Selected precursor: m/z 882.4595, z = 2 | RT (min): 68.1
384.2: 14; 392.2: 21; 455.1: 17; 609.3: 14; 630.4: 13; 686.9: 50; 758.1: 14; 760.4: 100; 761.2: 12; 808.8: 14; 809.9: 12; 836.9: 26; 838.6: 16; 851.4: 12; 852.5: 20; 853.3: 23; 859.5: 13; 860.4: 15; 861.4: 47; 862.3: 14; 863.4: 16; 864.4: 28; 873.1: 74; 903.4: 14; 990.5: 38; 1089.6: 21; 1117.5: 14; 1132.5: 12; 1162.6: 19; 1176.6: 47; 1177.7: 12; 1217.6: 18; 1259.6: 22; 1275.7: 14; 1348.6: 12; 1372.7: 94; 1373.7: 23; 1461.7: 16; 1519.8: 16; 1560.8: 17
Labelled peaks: b3 (392.2), y13++ (686.9), y14++ (760.4), y8 (861.4), y8 M+1 (862.3), prec-H2O++ (873.1), b8 (903.4), y9 (990.5), y10 (1089.6), y11 (1176.6), y11 M+1 (1177.7), b11 (1217.6), y12 (1275.7), b12 (1348.6), y13 (1372.7), y13 M+1 (1373.7), b13 (1461.7), y14 (1519.8), b14 (1560.8)
Leading candidate: FPFPVSVEGQEMLVGK
Confidence: 0.99
Mods: none
Theoretical neutral mass: 1762.8964 Da
Mass error: +4.6 ppm
Share of listed intensity explained: 65%
Observed mass: 1762.904 Da
Order not fixed by the main ion series: F1-P2, G9-E11, G15-K16

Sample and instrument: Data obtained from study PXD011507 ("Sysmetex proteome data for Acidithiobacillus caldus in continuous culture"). Sample origin: Acidithiobacillus caldus. Recorded for this sample: strain: DSM 8584; genome: GCF_000175575.2; setting: axenic continuous culture, 38 °C; medium: Mackintosh basal salt medium with 5 mM potassium tetrathionate, pH 2.0. The digestion used trypsin. Instrument and fragmentation method: LTQ Orbitrap Elite, CID. MS2 resolution: low (0.5 m/z tolerance).